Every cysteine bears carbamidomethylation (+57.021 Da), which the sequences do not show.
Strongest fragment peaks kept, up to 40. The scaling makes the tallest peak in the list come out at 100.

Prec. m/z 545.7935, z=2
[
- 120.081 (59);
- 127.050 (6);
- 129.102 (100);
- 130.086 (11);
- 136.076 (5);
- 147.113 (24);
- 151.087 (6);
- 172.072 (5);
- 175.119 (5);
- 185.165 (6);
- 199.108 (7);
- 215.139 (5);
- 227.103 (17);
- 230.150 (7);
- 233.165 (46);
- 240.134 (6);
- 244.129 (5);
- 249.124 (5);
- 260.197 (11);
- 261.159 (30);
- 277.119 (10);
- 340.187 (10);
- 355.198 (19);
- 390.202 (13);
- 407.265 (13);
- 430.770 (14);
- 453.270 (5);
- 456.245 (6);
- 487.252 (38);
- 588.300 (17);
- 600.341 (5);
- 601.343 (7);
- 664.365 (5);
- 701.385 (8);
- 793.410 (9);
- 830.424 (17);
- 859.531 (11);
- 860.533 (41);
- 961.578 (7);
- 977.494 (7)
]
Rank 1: LFEITPEKN - 0.99
Mods: none
Molecular formula: C50H79N11O16
Matched intensity: 42%
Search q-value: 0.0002
Measured neutral mass: 1089.572 Da
Residues whose order the peaks leave open: K8-N9
Identified fragments: 120.081: immonium F; 233.165: a2; 244.129: y4²⁺; 261.159: b2; 355.198: int. PEK; 390.202: b3; 456.245: int. TPEK; 487.252: y4; 588.300: y5; 701.385: b6; 830.424: b7; 977.494: y8

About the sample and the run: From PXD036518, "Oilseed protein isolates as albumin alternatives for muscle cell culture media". Sample conditions: organism: Glycine max; material: soybean protein isolate; extract: alkaline extraction, acid precipitation, soluble at pH 7.2, ultrafiltration 3 kDa. Proteins were subjected to digestion with trypsin. MS instrument: Orbitrap Exploris 480 | fragmentation: HCD.